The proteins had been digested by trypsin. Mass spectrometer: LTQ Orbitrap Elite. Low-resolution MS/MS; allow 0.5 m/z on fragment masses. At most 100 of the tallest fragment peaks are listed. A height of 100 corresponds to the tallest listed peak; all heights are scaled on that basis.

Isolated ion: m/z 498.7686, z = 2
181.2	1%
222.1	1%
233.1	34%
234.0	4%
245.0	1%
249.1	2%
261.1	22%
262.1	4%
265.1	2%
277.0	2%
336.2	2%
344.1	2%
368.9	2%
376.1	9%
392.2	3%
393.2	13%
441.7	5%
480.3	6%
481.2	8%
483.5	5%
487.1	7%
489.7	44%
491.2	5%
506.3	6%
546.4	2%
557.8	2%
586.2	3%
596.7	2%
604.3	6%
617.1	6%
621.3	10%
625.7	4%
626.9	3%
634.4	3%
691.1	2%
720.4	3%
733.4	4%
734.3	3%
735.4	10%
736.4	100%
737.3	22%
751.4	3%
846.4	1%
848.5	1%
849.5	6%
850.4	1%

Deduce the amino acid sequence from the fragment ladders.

The precursor is at m/z 498.7686, its charge is 2+, and its neutral mass is 995.523 Da.

y ladder as read from the C-terminus, with water plus a proton (19.018) as the base:
y? 336.2: +317.2 = a gap (could be M + W, in either order)
y? 393.2: +57.0 = G
y? 506.3: +113.1 = L/I
y? 621.3: +115.0 = D
y? 736.4: +115.1 = D
y? 849.5: +113.1 = L/I
The gap from the last y ion to the whole peptide (MH+) is 147.0, which corresponds to F

Reading from the N-terminal end, the b series starts at a proton (1.007):
b2 261.1: +260.1 = a gap (could be E + M, or F + L/I, or L/I + M(+15.99), or P + Y, in either order)
b3 376.1: +115.0 = D
b4 491.2: +115.1 = D
b? 846.4: +355.2 = a stretch of undetermined residues
Last b -> MH+ - H2O (whole peptide): 132.1 = a stretch of undetermined residues

Given the precursor mass, the b ion at 846.4 and the y ion at 336.2 break bonds that are 185.1 apart: a gap (could be A + N, or G + K/Q, in either order)

Combined: FLDDLG{185.1}{132.1}. These steps give only the mass of each gap. L = Leu or Ile.

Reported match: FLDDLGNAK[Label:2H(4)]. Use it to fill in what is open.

- NA: calculated 185.080, observed 185.1
- K[Label:2H(4)]: calculated 132.120, observed 132.1
Its calculated mass is 995.523 Da, and the precursor gives 995.523.

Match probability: 0.99
Peak labels: 233.1: a2+; 261.1: b2+; 336.2: y3+; 376.1: b3+; 393.2: y4+; 489.7: precursor-H2O++; 491.2: b4+; 506.3: y5+; 586.2: b5-H2O+; 621.3: y6+; 736.4: y7+; 737.3: y7+ isotope; 846.4: b8+; 849.5: y8+; 850.4: y8+ isotope